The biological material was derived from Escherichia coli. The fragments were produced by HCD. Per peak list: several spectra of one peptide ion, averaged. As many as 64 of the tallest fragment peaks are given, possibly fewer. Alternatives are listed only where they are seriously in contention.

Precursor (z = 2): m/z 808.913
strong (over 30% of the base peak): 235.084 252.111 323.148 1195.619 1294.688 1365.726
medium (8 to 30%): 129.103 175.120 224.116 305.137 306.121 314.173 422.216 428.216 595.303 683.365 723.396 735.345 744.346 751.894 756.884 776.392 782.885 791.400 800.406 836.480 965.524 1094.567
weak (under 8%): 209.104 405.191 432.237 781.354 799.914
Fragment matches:
y1: 175.120
y3: 432.237
y4: 595.303
y5: 723.396
y6: 836.480
y7: 965.524
y8: 1094.567
y9: 1195.619
y10: 1294.688
y11: 1365.726
y11^2: 683.365
y12^2: 751.894
b2: 252.111
b3: 323.148
b4: 422.216
b7: 781.354
b2-NH3: 235.084
b3-H2O: 305.137
b3-NH3: 306.121
b4-NH3: 405.191
a2: 224.116
parent-H2O^2: 799.914
parent-NH3^2: 800.406
int. HA: 209.104
Best hit: NHAVTEEIKYWAR
Confidence in the match: secure
Other contenders: none
Mods: none
Elemental formula: C73H109N21O21
Calculated monoisotopic mass: 1615.8107 Da
Intensity explained: 85%
Bond coverage: 11 of 12
Protein: Cytoplasmic alpha-amylase (amyA, P26612)
Position in protein: 209-221
Taxon: Escherichia coli
Residues the ladder does not order: W11-A12